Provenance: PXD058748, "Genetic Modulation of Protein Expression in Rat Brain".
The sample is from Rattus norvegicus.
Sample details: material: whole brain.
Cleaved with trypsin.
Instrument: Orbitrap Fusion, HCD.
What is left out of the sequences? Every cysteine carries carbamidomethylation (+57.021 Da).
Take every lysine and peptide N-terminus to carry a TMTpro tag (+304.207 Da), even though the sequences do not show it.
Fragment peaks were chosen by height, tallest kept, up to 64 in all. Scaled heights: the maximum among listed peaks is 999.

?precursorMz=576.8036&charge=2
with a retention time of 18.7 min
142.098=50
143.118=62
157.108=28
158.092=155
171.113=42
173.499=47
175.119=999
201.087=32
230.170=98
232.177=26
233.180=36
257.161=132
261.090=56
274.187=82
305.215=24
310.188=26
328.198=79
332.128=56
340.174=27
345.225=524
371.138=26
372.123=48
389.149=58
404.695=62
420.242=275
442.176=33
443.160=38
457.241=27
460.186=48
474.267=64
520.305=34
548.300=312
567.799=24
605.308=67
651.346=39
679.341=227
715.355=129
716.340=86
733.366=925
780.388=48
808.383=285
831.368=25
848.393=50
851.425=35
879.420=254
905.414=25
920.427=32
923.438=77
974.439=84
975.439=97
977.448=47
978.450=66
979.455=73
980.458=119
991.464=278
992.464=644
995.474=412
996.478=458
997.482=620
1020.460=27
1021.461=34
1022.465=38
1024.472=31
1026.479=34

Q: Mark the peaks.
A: int AV-CO = 143.118, y1-H2O = 157.108, y1-NH3 = 158.092, int AV = 171.113, y1 = 175.119, int EA = 201.087, y2-NH3 = 257.161, int ME = 261.090, y2 = 274.187, tag ion = 305.215, y3-NH3 = 328.198, int MEA = 332.128, y3 = 345.225, int QME-H2O = 371.138, int QME = 389.149, b1 = 420.242, y4-NH3 = 457.241, int QMEA = 460.186, y4 = 474.267, a2 = 520.305, b2 = 548.300, precursor-H2O++ = 567.799, y5 = 605.308, a3 = 651.346, b3 = 679.341, y6-H2O = 715.355, y6-NH3 = 716.340, y6 = 733.366, a4 = 780.388, b4 = 808.383, a5 = 851.425, b5 = 879.420

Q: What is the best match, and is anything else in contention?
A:
#1 DQMEAVR (99%)

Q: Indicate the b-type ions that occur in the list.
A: b1, b2, b3, b4 and b5.